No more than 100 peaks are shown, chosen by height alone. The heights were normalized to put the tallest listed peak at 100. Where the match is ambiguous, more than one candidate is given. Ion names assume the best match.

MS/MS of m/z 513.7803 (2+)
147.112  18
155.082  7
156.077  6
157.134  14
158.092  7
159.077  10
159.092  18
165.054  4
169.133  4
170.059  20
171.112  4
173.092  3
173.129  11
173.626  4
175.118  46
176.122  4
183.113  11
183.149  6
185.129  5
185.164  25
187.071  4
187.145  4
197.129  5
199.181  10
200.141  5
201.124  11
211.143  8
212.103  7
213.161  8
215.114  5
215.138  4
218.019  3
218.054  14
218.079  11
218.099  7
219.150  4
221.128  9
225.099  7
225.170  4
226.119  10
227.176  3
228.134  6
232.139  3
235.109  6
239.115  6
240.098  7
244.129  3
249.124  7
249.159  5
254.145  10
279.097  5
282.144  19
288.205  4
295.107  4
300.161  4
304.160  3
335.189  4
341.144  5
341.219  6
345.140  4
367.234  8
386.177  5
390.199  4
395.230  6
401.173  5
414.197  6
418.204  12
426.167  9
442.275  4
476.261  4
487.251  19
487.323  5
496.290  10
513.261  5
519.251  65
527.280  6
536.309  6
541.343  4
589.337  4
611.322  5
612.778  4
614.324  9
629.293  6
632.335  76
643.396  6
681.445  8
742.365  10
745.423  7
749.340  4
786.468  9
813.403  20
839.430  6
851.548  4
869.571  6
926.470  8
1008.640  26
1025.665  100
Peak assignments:
175.118 → y_1 +R
304.160 → y_2 +E
418.204 → y_3 +N
519.251 → y_4 +T
632.335 → y_5 +L
745.423 → y_6 +L
282.144 → b_3 +(pyro)-QVA
395.230 → b_4 +L
158.092 → y_1-NH3
401.173 → y_3-NH3
614.324 → y_5-H2O
183.113 → a_2
367.234 → a_4
345.140 → internal TNE
176.122 → y_1 13C
Hits: {"(pyro)-QVALLTNER": "99%"}
Modifications: cyclisation to pyroglutamate on the N-terminus
Formula: C44H75N13O15
Calculated mass: 1025.5506 Da
Precursor error: -4.4 ppm
Matched intensity: 29%
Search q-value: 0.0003
From protein: Origin recognition complex subunit 3 (ORC3, Q9UBD5)
Residues: 384-392
Neutral mass: 1025.546 Da
Order not fixed by the main ion series: Q1-A3

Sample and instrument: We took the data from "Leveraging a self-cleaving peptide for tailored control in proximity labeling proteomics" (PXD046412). The analysed material came from Homo sapiens. Conditions of this sample: material: cells; extract: streptavidin pull-down of biotinylated proteins. Proteins were cut into peptides with trypsin. Acquisition instrument: Q Exactive HF. These are deconvoluted peaks, so an ion of higher charge, the precursor included, can appear at its 1+ m/z.